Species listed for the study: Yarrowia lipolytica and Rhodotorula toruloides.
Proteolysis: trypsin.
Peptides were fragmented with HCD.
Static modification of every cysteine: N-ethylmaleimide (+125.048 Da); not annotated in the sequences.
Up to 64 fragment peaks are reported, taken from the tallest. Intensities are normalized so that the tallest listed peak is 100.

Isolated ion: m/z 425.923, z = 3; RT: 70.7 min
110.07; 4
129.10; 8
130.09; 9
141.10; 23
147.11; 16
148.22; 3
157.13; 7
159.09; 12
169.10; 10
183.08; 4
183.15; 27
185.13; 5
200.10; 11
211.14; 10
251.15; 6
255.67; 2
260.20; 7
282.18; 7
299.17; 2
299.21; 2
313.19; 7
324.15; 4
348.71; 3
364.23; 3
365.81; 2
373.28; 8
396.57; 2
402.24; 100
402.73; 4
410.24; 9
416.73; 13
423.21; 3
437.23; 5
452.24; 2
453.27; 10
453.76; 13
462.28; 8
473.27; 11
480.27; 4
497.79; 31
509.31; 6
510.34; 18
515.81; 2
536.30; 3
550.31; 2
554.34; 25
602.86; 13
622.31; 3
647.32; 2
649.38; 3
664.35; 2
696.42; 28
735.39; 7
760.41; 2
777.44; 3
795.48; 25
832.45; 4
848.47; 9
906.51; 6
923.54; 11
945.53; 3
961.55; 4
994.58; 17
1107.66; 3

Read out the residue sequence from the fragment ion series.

The neutral mass is 1274.747 Da for the 3+ precursor at m/z 425.923.

From the C-terminus, the y series, with water plus one proton (19.018) as its origin:
y1 147.11: +128.09 = K
y2 260.20: +113.09 = L/I
y3 373.28: +113.08 = L/I
y4 510.34: +137.06 = H
y5 696.42: +186.08 = W
y6 795.48: +99.06 = V
y7 923.54: +128.06 = Q
y8 994.58: +71.04 = A
y9 1107.66: +113.08 = L/I
Delta (MH+ - last y): 168.09 = a gap that may be A + P (this step gives no order)

Take a proton (1.007) as the start and read the b series from the N-terminus:
b2 169.10: +168.09 = a gap that may be A + P (this step gives no order)
b3 282.18: +113.08 = L/I

These singly charged ions give only part of the sequence: <gap 168.09>LAQVWHLLK. L stands for leucine or isoleucine, which have the same mass.

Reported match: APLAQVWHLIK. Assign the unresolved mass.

168.09 Da is AP, whose residues add up to 168.090.
Whole peptide: calculated 1274.750 Da, measured 1274.747.

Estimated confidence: 0.99
Peak annotations:
| m/z | ion |
|---|---|
| 402.24 | y(10)+++ |
| 497.79 | y(8)++ |
| 696.42 | y(5) |
| 183.15 | int PL-CO |
| 554.34 | y(9)++ |
| 795.48 | y(6) |
| 141.10 | a(2) |
| 510.34 | y(4) |
| 994.58 | y(8) |
| 147.11 | y(1) |
| 602.86 | y(10)++ |
| 453.76 | y(7)-NH3++ |
| 159.09 | immonium W |
| 923.54 | y(7) |
| 200.10 | int AQ |
| 169.10 | b(2) |
| 211.14 | int PL |
| 130.09 | y(1)-NH3 |
| 410.24 | int PLAQ |
| 129.10 | y(1)-H2O |
| 373.28 | y(3) |
| 462.28 | y(7)++ |
| 157.13 | int LA-CO |
| 282.18 | b(3) |
| 260.20 | y(2) |
| 313.19 | int LAQ |
| 509.31 | int PLAQV |
| 906.51 | y(7)-NH3 |
| 251.15 | int HL |
| 437.23 | int WHL |
| 185.13 | int LA |
| 110.07 | immonium H |
| 324.15 | int WH |
| 536.30 | int VWHL |
| 423.21 | int VWH |
| 364.23 | int HLI |
| 1107.66 | y(9) |
| 348.71 | y(5)++ |
| 550.31 | int WHLI |
| 255.67 | y(4)++ |
| 299.17 | int AQV |
| 452.24 | b(8)++ |